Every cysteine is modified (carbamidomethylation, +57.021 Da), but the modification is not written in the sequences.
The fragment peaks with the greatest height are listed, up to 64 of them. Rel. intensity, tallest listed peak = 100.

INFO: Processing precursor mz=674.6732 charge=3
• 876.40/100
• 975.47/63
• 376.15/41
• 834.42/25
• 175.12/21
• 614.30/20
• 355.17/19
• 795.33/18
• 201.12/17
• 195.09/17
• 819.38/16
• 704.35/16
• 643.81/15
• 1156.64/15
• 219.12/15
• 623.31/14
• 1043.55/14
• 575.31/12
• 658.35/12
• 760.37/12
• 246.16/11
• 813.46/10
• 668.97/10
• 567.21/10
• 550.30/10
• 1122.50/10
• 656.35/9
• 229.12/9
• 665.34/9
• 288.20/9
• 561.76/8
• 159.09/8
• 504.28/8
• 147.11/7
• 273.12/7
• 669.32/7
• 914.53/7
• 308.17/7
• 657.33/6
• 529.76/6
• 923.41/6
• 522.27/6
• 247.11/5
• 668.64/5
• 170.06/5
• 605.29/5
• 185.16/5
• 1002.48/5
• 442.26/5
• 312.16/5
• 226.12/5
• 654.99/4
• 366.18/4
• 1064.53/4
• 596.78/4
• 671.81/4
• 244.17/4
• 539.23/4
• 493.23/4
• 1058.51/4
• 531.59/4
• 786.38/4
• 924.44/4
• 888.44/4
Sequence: [Delta:H(2)C(2)]-RGDPELNDTDRIYYLR - very low
Measured neutral mass: 2020.998 Da
Fragment annotation:
  834.42 y(13)++
  175.12 y(1)
  355.17 b(3)
  550.30 y(8)++
  288.20 y(2)
  923.41 b(8)
  442.26 y(6)++
  786.38 b(13)++
  924.44 b(15)++

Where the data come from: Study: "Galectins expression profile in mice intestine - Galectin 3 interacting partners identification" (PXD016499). The analysed material came from Mus musculus. Experimental condition: strain: C57BL/6; material: jejunum enterocytes. The enzyme used for digestion was trypsin. Fragmentation used: HCD.